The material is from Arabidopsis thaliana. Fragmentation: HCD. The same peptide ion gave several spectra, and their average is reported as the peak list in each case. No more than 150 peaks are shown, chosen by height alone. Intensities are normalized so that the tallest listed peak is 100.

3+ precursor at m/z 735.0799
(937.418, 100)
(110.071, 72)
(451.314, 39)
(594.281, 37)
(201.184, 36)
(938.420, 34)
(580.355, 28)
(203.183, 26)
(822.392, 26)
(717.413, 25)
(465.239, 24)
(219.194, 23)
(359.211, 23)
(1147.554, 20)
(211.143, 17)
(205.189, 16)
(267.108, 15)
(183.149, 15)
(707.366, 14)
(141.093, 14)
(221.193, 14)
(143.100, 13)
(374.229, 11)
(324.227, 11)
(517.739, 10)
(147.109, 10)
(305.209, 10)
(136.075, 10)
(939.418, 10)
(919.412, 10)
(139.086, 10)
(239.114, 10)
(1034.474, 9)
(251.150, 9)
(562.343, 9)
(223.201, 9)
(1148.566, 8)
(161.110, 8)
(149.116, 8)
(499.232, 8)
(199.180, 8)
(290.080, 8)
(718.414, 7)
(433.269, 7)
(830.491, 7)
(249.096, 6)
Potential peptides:
* [+304.2054]-C[+57.0215]ELDDPLILIHEK[+304.2054] 0.99
Molecular formula: C84[13C]14H163N23[15N]2O29S
Monoisotopic mass: 2202.2180 Da
Intensity explained: 71%
Bonds covered: 11 of 12
Stretches of unproven order: none
Peak labels: y1 = 451.31, y2 = 580.36, y3 = 717.41, y3++ = 359.21, y4 = 830.49, b1 = 465.24, b2 = 594.28, b3 = 707.37, b4 = 822.39, b5 = 937.42, b6 = 1034.47, b7 = 1147.55, y2-H2O = 562.34, b5-H2O = 919.41, internal-PL-CO = 183.15, internal-PL = 211.14, internal-HE-CO = 239.11, internal-HE-H2O = 249.10, internal-IH = 251.15, internal-HE = 267.11, internal-PLI = 324.23, H immonium = 110.07, cleaved tag = 305.21, y3 M+1 = 718.41, b5 M+1 = 938.42, b5 M+2 = 939.42, b7 M+1 = 1148.57